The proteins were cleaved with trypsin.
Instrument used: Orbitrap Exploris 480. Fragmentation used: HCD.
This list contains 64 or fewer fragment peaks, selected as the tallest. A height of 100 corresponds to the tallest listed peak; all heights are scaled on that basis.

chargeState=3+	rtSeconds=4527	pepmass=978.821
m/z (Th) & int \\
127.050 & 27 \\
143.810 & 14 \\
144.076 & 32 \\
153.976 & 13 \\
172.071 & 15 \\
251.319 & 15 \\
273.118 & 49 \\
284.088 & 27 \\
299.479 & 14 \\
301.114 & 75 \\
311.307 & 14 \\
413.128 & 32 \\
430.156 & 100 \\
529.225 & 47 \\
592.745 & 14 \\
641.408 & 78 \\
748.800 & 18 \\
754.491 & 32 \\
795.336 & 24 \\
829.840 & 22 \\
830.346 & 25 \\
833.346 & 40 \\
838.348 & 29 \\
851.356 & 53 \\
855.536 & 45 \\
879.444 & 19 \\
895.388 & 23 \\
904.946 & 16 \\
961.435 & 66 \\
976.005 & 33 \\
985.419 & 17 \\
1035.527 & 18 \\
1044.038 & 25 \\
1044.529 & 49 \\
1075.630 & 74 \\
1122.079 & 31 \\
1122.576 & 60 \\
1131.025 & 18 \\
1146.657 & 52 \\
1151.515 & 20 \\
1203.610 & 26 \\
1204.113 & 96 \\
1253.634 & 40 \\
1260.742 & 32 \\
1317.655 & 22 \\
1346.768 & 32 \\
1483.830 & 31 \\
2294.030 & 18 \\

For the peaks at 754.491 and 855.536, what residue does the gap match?
The gap comes to 101.045. The residue that fits is threonine (T), residue mass 101.048.

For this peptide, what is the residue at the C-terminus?
Lysine, written K.

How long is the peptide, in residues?
25 residues.

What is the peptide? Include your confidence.
(cam)-NEEVYGVHSTYDHSLAGYTLPLQRK - 85% or anything else - 15%

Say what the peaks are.
430.156  b3
641.408  y5
301.114  b2
1075.630  y9
1122.576  y20^2+ M+1
1146.657  y10
273.118  a2
529.225  b4
855.536  y7
754.491  y6
413.128  b3-NH3
144.076  a1
1346.768  y12
1483.830  y13
1122.079  y20^2+
838.348  b14^2+
284.088  b2-NH3
1203.610  y21^2+
830.346  b14-NH3^2+ M+1
1044.038  y18^2+
1317.655  y23^2+
829.840  b14-NH3^2+
1035.527  y18-NH3^2+
2294.030  b20
172.071  b1

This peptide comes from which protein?
Ataxin-2-like protein (LOC113495904, A0A7E5VQT9), residues 186 to 210.